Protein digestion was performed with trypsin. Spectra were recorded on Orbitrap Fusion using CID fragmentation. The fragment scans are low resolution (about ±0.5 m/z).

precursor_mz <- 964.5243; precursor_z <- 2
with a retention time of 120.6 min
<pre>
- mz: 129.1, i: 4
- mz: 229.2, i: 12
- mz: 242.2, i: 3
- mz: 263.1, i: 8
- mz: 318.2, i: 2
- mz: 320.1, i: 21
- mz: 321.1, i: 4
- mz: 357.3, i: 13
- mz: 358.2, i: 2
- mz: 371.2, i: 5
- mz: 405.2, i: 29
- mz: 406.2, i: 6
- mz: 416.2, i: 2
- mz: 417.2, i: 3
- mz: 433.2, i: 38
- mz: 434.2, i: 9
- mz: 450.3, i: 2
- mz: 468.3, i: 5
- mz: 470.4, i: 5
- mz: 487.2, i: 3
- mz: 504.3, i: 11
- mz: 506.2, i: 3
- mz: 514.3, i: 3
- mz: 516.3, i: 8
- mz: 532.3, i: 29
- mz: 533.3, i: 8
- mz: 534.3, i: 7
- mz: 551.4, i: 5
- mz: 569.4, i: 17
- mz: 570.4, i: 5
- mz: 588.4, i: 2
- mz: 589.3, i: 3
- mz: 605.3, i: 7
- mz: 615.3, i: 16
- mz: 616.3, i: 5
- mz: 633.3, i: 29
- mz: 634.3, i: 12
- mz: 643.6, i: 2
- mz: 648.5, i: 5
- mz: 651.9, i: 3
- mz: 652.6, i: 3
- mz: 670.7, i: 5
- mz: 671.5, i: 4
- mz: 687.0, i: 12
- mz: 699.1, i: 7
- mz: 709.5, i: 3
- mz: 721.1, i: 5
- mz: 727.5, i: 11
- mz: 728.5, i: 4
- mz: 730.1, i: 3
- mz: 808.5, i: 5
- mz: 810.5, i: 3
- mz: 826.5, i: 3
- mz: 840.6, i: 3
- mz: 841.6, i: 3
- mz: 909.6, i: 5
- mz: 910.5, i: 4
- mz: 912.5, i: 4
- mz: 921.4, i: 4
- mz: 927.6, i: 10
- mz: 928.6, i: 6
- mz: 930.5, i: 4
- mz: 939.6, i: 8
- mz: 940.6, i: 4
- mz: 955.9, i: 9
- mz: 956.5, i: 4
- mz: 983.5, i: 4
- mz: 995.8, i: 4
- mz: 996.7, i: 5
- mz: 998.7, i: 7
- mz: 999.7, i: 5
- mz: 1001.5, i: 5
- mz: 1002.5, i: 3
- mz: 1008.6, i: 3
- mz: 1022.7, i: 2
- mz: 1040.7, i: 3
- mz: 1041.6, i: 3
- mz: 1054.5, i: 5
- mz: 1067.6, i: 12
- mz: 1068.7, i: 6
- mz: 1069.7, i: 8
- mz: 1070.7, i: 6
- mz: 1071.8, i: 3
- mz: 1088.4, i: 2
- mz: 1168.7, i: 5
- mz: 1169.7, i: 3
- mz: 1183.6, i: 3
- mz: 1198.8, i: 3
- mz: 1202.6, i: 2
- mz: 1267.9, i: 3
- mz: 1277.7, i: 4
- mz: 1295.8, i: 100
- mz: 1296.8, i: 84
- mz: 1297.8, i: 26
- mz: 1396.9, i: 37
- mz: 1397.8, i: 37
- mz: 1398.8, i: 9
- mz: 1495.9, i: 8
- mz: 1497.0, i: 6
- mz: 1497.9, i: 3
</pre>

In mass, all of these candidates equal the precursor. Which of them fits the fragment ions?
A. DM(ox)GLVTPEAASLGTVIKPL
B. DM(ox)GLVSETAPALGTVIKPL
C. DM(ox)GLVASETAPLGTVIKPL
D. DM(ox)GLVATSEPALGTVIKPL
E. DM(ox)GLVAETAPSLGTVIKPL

Selected: A, DM(ox)GLVTPEAASLGTVIKPL. The number of matched b and y ions is 25 for A, 16 for B, 16 for C, 16 for D and 17 for E.

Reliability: high, 99%
Peak assignments: 1295.8 = y13, 1296.8 = y13 isotope, 433.2 = b4, 1396.9 = y14, 1397.8 = y14 isotope, 405.2 = a4, 633.3 = b6, 532.3 = b5, 320.1 = b3, 569.4 = y5, 615.3 = b6-H2O, 357.3 = y3, 229.2 = y2, 634.3 = b6 isotope, 727.5 = y7, 504.3 = a5, 927.6 = y9, 434.2 = b4 isotope, 263.1 = b2, 1495.9 = y15, 1069.7 = y11, 533.3 = b5 isotope, 605.3 = a6, 998.7 = y10, 1070.7 = y11 isotope, 1497.0 = y15 isotope, 928.6 = y9 isotope, 1001.5 = b10, 570.4 = y5 isotope, 470.4 = y4, 909.6 = y9-H2O, 999.7 = y10 isotope, 983.5 = b10-H2O, 728.5 = y7 isotope, 1277.7 = y13-H2O, 912.5 = b9-H2O, 930.5 = b9, 709.5 = y7-H2O, 840.6 = y8, 514.3 = b5-H2O, 1002.5 = b10 isotope, 1183.6 = b12-H2O, 1198.8 = y12, 358.2 = y3 isotope, 1088.4 = b11